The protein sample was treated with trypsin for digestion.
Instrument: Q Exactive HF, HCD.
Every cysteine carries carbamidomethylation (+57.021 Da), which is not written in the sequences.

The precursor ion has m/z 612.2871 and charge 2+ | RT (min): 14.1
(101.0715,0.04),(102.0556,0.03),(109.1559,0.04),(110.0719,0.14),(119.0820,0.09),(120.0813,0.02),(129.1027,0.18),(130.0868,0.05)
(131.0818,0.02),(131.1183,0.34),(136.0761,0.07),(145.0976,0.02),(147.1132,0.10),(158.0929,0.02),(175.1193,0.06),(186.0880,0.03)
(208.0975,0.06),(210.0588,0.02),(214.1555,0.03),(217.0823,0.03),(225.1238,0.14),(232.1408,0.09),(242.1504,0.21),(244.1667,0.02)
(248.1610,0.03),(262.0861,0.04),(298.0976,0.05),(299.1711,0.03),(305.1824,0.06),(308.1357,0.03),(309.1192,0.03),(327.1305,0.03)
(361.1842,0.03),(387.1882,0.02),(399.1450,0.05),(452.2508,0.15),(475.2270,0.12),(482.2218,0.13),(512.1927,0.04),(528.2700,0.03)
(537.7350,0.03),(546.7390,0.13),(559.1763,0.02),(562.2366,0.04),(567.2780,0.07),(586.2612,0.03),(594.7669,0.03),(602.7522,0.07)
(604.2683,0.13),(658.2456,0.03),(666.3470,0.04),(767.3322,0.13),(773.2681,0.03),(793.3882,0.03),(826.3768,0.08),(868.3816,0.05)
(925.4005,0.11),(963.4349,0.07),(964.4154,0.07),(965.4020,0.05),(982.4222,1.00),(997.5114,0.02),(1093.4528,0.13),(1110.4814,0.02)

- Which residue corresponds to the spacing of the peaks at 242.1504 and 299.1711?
  Observed difference: 57.0207. Matching residue: glycine (G). Residue mass: 57.0215.

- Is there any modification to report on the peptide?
  The answer is no.

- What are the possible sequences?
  {"LQGGTYENEGR": "firm, 99%"}

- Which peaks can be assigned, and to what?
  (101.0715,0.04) imm(Q),(102.0556,0.03) imm(E),(109.1559,0.04) none,(110.0719,0.14) none,(119.0820,0.09) none,(120.0813,0.02) none,(129.1027,0.18) none,(130.0868,0.05) none
(131.0818,0.02) none,(131.1183,0.34) none,(136.0761,0.07) imm(Y),(145.0976,0.02) none,(147.1132,0.10) none,(158.0929,0.02) y1-NH3,(175.1193,0.06) y1,(186.0880,0.03) int QG
(208.0975,0.06) none,(210.0588,0.02) none,(214.1555,0.03) a2,(217.0823,0.03) none,(225.1238,0.14) b2-NH3,(232.1408,0.09) y2,(242.1504,0.21) b2,(244.1667,0.02) none
(248.1610,0.03) none,(262.0861,0.04) none,(298.0976,0.05) none,(299.1711,0.03) b3,(305.1824,0.06) none,(308.1357,0.03) none,(309.1192,0.03) none,(327.1305,0.03) none
(361.1842,0.03) y3,(387.1882,0.02) none,(399.1450,0.05) none,(452.2508,0.15) none,(475.2270,0.12) y4,(482.2218,0.13) none,(512.1927,0.04) none,(528.2700,0.03) none
(537.7350,0.03) none,(546.7390,0.13) y10-H2O++,(559.1763,0.02) none,(562.2366,0.04) none,(567.2780,0.07) none,(586.2612,0.03) y5-H2O,(594.7669,0.03) none,(602.7522,0.07) none
(604.2683,0.13) y5,(658.2456,0.03) none,(666.3470,0.04) none,(767.3322,0.13) y6,(773.2681,0.03) none,(793.3882,0.03) none,(826.3768,0.08) none,(868.3816,0.05) y7
(925.4005,0.11) y8,(963.4349,0.07) none,(964.4154,0.07) y9-H2O,(965.4020,0.05) y9-NH3,(982.4222,1.00) y9,(997.5114,0.02) none,(1093.4528,0.13) y10-NH3,(1110.4814,0.02) y10

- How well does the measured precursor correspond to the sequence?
  The mass error is +1.5 ppm, as the calculated m/z is 612.2862.

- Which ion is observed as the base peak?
  m/z 982.4222 is labelled y9, which refers to the last 9 residues (GGTYENEGR), charge 1+.

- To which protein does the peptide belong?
  Deleted in malignant brain tumors 1 protein-like isoform X1 (LOC116301326, A0A6P8IHM4, Actinia tenebrosa), residues 239 to 249.

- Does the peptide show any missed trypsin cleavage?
  Zero.